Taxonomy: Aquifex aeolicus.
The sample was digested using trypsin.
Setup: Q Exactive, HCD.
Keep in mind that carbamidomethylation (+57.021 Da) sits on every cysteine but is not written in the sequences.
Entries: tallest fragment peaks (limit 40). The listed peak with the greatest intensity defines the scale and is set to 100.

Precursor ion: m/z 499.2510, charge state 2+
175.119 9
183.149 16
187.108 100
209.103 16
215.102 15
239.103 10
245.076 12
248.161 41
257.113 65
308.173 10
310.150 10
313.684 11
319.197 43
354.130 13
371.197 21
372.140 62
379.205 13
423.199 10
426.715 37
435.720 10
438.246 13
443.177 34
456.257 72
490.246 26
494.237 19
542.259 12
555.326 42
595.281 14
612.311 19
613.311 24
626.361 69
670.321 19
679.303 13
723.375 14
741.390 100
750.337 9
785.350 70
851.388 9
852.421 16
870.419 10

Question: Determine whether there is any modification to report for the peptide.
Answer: Yes, it has formylation on the N-terminus.

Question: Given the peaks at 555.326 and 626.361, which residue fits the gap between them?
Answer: Between the peaks lies a gap of 71.035, matching alanine (A), for which the residue mass is 71.037.

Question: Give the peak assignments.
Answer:
- y2 +TK, 248.161
- y3 +A, 319.197
- y4 +H, 456.257
- y5 +V, 555.326
- y6 +A, 626.361
- y6^2, 313.684
- y7 +D, 741.390
- y7^2, 371.197
- y8^2 +E, 435.720
- b2 +(+27.99)-VE, 257.113
- b3 +D, 372.140
- b4 +A, 443.177
- b6 +VH, 679.303
- b7 +A, 750.337
- b8 +T, 851.388
- y4-H2O, 438.246
- y7-H2O, 723.375
- y8-H2O, 852.421
- y8-H2O^2, 426.715
- b2-H2O, 239.103
- b3-H2O, 354.130
- precursor-H2O^2, 490.246
- internal-HA, 209.103
- internal-ED, 245.076
- internal-AVH, 308.173
- internal-HAT, 310.150
- internal-DAVH, 423.199

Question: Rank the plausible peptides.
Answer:
1) (+27.99)-VEDAVHATK: 0.85
2) none of these: 0.15

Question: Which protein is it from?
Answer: Chaperonin GroEL (groEL, O67943), residues 396 to 404.

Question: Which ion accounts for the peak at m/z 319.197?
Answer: m/z 319.197 is y3: the last 3 residues (ATK), charge 1+.

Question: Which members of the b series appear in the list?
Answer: b2, b3, b4, b6, b7 and b8.

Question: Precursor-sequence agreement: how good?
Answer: Since the calculated m/z is 499.2511, the error works out to -0.2 ppm.